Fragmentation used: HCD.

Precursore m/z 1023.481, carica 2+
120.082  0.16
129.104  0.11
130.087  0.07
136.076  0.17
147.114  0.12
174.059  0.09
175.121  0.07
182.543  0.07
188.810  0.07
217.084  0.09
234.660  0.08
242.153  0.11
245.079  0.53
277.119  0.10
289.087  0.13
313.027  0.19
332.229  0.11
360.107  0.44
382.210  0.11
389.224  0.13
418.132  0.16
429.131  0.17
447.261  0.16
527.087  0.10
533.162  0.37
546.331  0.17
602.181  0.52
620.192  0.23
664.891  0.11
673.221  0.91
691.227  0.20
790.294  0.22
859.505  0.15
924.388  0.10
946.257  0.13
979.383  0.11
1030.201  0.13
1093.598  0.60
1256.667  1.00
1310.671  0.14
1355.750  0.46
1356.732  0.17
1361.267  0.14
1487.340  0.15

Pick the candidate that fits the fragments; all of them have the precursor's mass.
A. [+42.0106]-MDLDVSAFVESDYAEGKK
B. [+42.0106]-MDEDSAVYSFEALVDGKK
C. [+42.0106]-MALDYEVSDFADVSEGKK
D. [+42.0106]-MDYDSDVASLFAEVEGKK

[+42.0106]-MDEDSAVYSFEALVDGKK (B). Count of matched b and y ions: 4 for A, 14 for B, 3 for C and 4 for D.

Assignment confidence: very strong, 99%
Fragment matches: {"147.114": "y1+", "332.229": "y3+", "447.261": "y4+", "546.331": "y5+", "859.505": "y8+", "1093.598": "y10+", "1256.667": "y11+", "1355.750": "y12+", "174.059": "b1+", "289.087": "b2+", "418.132": "b3+", "533.162": "b4+", "620.192": "b5+", "691.227": "b6+", "790.294": "b7+", "129.104": "y1-H2O+", "130.087": "y1-NH3+", "602.181": "b5-H2O+", "673.221": "b6-H2O+", "217.084": "int. DE-CO", "245.079": "int. DE", "277.119": "int. FE", "360.107": "int. DED", "120.082": "imm(F)", "136.076": "imm(Y)"}